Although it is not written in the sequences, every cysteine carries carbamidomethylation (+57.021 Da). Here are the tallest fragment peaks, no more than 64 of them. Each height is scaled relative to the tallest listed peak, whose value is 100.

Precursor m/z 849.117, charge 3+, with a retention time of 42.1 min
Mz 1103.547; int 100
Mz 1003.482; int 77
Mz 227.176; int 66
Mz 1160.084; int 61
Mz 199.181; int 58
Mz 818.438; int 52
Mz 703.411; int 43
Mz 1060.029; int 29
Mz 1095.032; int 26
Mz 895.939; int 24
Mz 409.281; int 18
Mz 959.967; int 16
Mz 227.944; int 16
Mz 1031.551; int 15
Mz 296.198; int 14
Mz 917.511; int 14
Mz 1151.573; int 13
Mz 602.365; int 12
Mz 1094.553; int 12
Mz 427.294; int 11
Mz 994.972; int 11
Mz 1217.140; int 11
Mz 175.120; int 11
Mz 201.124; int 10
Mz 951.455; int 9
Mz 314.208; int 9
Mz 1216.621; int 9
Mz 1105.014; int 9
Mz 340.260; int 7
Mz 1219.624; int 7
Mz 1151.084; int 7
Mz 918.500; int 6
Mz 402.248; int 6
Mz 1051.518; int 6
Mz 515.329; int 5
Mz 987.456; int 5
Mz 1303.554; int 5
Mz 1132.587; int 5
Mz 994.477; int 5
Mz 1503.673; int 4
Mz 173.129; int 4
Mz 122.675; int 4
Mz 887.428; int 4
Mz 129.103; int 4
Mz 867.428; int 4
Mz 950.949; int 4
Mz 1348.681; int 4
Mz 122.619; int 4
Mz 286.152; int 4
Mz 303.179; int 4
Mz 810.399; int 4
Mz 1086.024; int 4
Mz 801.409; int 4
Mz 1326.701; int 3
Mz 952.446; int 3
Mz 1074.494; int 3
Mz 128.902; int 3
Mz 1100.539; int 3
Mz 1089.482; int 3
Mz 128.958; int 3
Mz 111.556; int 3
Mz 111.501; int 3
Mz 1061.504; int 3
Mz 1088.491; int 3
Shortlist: {"LLISLSQGNRDESTNVDTSLVQR": "very strong, 99%"}
Mods: none
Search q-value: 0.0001
Protein's organism: Heterocephalus glaber
Measured neutral mass: 2544.329 Da
Assigned peaks: 175.120 -> y1, 303.179 -> y2, 402.248 -> y3, 515.329 -> y4, 602.365 -> y5, 703.411 -> y6, 818.438 -> y7, 917.511 -> y8, 1031.551 -> y9, 1219.624 -> y11, 1348.681 -> y12, 810.399 -> y14^2, 867.428 -> y15^2, 895.939 -> y16^2, 959.967 -> y17^2, 1003.482 -> y18^2, 1060.029 -> y19^2, 1103.547 -> y20^2, 1160.084 -> y21^2, 1216.621 -> y22^2, 227.176 -> b2, 340.260 -> b3, 427.294 -> b4, 1326.701 -> b12, 286.152 -> y2-NH3, 801.409 -> y7-NH3, 887.428 -> y16-NH3^2, 951.455 -> y17-NH3^2, 994.477 -> y18-H2O^2, 994.972 -> y18-NH3^2, 1051.518 -> y19-NH3^2, 1095.032 -> y20-NH3^2, 1151.084 -> y21-H2O^2, 1151.573 -> y21-NH3^2, 409.281 -> b4-H2O, 199.181 -> a2, 173.129 -> int. IS-CO, 201.124 -> int. IS, 296.198 -> int. LIS-H2O, 314.208 -> int. LIS

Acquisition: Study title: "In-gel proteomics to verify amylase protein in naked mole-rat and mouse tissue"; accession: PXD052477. Organisms in this study: Mus musculus and Heterocephalus glaber. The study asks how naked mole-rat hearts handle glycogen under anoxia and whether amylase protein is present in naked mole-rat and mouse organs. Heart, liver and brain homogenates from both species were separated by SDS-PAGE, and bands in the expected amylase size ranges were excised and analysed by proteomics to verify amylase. Digestion of the proteins employed trypsin. The instrument in this experiment was Orbitrap Exploris 480; ions were fragmented by HCD.